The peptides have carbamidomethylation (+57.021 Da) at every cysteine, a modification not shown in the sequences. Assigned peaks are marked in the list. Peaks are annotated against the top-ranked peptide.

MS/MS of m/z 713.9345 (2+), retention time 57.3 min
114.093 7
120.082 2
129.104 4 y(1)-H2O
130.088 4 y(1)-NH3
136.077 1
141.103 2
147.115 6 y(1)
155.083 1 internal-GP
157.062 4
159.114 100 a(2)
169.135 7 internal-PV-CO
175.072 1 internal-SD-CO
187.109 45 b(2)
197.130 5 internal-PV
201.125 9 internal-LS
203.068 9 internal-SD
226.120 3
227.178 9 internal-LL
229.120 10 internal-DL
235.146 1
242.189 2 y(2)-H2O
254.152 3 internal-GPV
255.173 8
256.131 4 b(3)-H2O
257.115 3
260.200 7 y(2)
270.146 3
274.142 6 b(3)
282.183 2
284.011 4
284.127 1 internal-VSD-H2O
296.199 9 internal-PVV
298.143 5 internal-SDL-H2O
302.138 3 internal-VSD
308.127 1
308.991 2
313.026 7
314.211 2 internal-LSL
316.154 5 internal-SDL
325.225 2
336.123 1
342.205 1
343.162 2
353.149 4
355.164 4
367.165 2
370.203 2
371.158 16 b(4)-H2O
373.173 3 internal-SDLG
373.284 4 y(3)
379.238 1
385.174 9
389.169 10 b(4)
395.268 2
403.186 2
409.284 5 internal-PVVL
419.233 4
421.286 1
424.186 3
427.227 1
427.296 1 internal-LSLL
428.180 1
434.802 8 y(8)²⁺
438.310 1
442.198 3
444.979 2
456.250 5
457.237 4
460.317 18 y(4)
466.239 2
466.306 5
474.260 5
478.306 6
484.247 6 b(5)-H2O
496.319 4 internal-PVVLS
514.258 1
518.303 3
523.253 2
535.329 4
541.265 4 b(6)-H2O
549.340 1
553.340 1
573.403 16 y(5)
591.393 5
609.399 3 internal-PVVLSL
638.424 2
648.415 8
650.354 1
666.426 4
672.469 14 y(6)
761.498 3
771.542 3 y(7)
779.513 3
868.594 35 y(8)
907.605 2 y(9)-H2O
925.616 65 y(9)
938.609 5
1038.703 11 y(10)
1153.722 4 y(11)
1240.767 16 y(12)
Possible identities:
#1 SVSDLGPVVLSLLK - firm
PTMs: none
Formula: C65H115N15O20
Protein match: NmrA-like family domain-containing protein 1 (NMRAL1, Q9HBL8)
Position in protein: 189-202
Taxon: Homo sapiens
Measured neutral mass: 1425.854 Da

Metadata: Sample from Homo sapiens. Fragment ions were generated by HCD.